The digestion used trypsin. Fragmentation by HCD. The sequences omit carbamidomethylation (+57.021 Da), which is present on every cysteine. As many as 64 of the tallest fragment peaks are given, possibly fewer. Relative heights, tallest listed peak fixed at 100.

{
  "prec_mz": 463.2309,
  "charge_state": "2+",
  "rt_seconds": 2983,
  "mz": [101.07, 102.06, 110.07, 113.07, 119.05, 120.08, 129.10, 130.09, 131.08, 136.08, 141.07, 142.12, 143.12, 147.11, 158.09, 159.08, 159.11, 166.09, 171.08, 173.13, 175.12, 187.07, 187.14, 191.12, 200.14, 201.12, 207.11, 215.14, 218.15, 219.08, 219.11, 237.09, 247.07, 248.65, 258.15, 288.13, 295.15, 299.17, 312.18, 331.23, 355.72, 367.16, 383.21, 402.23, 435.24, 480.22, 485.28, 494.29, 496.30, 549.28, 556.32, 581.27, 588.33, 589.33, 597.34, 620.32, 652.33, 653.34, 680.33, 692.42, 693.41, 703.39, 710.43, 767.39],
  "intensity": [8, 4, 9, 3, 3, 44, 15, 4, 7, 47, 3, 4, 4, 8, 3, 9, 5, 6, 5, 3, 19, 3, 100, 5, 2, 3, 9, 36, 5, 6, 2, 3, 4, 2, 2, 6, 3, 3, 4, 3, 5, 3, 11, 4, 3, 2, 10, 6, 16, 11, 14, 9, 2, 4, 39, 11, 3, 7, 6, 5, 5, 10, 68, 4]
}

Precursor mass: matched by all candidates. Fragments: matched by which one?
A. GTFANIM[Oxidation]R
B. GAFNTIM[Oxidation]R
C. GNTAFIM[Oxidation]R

Which one? A, GTFANIM[Oxidation]R. The counts of b and y ions that match are 6 for A, 2 for B and 3 for C.

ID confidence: almost certain, 99%
Ions assigned:
imm F 120.08
a2 131.08
b2-H2O 141.07
y1-NH3 158.09
b2 159.08
y1 175.12
y2-CH4SO 258.15
b3-H2O 288.13
y3 435.24
y4-CH4SO 485.28
y4 549.28
y5-CH4SO 556.32
y5 620.32
y6-CH4SO 703.39
y6 767.39